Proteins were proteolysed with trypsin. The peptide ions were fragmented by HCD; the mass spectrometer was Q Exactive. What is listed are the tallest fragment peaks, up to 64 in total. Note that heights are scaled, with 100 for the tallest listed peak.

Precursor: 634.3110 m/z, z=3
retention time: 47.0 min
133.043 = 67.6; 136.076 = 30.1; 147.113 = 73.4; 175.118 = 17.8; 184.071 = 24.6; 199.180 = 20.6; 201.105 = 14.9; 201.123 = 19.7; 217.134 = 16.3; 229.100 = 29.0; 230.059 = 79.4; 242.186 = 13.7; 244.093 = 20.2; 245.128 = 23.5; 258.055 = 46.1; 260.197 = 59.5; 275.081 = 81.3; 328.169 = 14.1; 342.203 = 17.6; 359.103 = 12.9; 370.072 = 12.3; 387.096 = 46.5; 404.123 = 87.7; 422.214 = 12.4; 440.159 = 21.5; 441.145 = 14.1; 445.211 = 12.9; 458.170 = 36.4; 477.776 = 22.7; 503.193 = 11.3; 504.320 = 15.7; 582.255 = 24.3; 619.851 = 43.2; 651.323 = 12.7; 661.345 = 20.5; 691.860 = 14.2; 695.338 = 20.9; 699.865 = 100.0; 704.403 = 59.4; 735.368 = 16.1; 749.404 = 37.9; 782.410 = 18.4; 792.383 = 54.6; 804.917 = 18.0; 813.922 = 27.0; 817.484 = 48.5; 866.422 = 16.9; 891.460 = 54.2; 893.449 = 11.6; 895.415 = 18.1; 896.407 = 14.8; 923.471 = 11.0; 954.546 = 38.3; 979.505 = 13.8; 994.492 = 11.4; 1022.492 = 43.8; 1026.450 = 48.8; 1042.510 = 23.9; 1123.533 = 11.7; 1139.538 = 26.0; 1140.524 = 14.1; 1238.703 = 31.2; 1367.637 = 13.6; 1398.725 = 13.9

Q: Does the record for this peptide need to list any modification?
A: Yes, this peptide has carbamidomethylation on C1 and carbamidomethylation on C5.

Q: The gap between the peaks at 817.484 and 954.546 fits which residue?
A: Observed difference: 137.062. Matching residue: histidine (H). Residue mass: 137.059.

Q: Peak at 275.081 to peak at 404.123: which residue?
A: Observed 129.042, residue mass 129.043, matched to glutamate (E).

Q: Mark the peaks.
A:
ion	m/z
y1	147.113
y2	260.197
y4	504.320
y6	704.403
y7	817.484
y8	954.546
y8++	477.776
y12	1238.703
y12++	619.851
y13	1398.725
y13++	699.865
y14++	749.404
y15++	813.922
b2	275.081
b3	404.123
b4	503.193
y2-H2O	242.186
y15-H2O++	804.917
b2-NH3	258.055
b3-NH3	387.096
a1	133.043
int(NE)	244.093
int(IAEM)	445.211

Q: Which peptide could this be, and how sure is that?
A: C[Carbamidomethyl]NEVC[Carbamidomethyl]GGGLHIAEMILK
Confidence in the match: near certain

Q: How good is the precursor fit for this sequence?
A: The calculated value is m/z 634.3074, and the resulting error is +5.6 ppm.